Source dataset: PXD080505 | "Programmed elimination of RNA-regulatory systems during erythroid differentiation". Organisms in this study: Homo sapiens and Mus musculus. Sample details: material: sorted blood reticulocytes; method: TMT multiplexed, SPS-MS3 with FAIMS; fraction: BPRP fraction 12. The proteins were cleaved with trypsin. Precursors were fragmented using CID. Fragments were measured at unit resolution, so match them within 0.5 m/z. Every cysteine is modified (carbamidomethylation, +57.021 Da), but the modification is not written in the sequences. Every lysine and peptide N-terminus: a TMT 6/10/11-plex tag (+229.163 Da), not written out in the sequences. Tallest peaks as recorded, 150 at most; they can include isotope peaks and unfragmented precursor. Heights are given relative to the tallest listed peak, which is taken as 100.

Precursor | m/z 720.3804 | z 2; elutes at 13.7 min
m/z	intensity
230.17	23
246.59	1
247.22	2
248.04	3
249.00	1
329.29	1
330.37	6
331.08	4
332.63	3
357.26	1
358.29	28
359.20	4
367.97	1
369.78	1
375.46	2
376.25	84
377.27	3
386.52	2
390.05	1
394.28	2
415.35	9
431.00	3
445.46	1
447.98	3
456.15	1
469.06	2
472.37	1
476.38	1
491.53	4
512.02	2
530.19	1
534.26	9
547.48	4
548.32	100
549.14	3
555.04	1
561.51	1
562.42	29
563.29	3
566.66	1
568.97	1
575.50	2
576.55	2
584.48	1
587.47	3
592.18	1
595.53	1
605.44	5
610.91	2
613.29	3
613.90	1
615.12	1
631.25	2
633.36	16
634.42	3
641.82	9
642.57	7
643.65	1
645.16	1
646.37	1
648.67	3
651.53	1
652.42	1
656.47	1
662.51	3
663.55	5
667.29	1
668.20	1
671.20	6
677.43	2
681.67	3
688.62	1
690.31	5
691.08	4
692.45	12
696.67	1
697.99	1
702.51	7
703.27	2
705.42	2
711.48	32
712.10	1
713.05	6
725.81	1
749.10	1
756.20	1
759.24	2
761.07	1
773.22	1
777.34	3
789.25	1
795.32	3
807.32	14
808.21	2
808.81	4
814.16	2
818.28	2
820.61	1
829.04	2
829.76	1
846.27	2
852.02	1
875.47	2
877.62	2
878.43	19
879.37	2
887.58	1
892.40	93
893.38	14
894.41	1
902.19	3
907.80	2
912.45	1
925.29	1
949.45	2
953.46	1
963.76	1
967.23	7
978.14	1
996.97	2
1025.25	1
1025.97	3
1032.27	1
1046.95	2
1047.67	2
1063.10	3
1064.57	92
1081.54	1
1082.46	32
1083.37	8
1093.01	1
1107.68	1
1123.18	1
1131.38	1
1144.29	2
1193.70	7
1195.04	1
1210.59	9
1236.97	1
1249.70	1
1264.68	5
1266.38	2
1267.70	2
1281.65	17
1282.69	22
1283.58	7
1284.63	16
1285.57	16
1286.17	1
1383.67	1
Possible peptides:
1. QGFASGDGDK, almost certain, 99%
Theoretical neutral mass: 1438.7458 Da
Mass error: +0.3 ppm
Explained intensity: 64%
Bonds covered: 7 of 9
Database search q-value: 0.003
Precursor neutral mass: 1438.746 Da
Termini: one end was not made by the enzyme
Fragment ions: 376.25 [y1+] | 548.32 [y3+] | 807.32 [y6+] | 878.43 [y7+] | 1082.46 [y9+] | 358.29 [b1+] | 415.35 [b2+] | 562.42 [b3+] | 633.36 [b4+] | 777.34 [b6+] | 892.40 [b7+] | 1064.57 [b9+] | 330.37 [a1+] | 534.26 [a3+] | 605.44 [a4+] | 692.45 [a5+] | 711.48 [p-H2O++] | 377.27 [y1+ iso1] | 549.14 [y3+ iso1] | 563.29 [b3+ iso1] | 634.42 [b4+ iso1] | 808.21 [y6+ iso1] | 879.37 [y7+ iso1] | 893.38 [b7+ iso1] | 1083.37 [y9+ iso1]